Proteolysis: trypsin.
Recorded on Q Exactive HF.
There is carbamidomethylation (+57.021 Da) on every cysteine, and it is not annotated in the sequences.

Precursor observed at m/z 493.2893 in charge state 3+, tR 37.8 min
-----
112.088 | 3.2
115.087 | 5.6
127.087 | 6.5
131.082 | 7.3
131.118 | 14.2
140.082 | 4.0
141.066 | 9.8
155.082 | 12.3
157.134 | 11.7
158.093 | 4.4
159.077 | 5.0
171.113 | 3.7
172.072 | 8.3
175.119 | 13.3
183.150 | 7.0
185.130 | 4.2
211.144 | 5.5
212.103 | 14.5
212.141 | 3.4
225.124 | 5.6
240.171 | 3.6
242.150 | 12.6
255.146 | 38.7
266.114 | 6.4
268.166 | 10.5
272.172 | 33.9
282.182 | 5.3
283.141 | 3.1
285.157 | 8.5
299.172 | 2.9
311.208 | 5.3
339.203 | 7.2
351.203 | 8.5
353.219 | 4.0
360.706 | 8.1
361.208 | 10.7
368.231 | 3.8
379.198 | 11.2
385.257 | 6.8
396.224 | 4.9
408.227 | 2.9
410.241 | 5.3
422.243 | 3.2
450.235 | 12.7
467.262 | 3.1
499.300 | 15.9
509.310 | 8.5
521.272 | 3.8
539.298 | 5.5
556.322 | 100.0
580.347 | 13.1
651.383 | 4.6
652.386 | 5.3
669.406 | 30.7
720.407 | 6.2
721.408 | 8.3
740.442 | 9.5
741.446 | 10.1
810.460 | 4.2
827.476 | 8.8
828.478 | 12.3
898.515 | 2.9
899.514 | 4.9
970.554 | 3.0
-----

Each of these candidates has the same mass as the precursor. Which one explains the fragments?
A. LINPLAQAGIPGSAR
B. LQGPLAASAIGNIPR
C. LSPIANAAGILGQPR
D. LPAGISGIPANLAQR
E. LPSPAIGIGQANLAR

Answer B: LQGPLAASAIGNIPR.

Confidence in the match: very strong, 99%
Matched peaks:
imm R-17: 112.088
int(GP-28): 127.087
int(AS-28): 131.082
int(AS-18): 141.066
int(GP): 155.082
int(LA-28): 157.134
y1-17: 158.093
int(AS): 159.077
int(IG): 171.113
int(GN): 172.072
y1: 175.119
int(PL-28): 183.150
int(LA): 185.130
int(PL): 211.144
b2-17: 225.124
b2: 242.150
y2-17: 255.146
int(GPL): 268.166
y2: 272.172
int(PLA): 282.182
int(QGP): 283.141
int(IGN): 285.157
b3: 299.172
int(GPLA): 339.203
int(PLAA): 353.219
y3-17: 368.231
b4-17: 379.198
y3: 385.257
b4: 396.224
y4: 499.300
b5: 509.310
y5-17: 539.298
y5: 556.322
b6: 580.347
b7: 651.383
y6-17: 652.386
y6: 669.406
b8-18: 720.407
y7: 740.442
y8: 827.476
y9: 898.515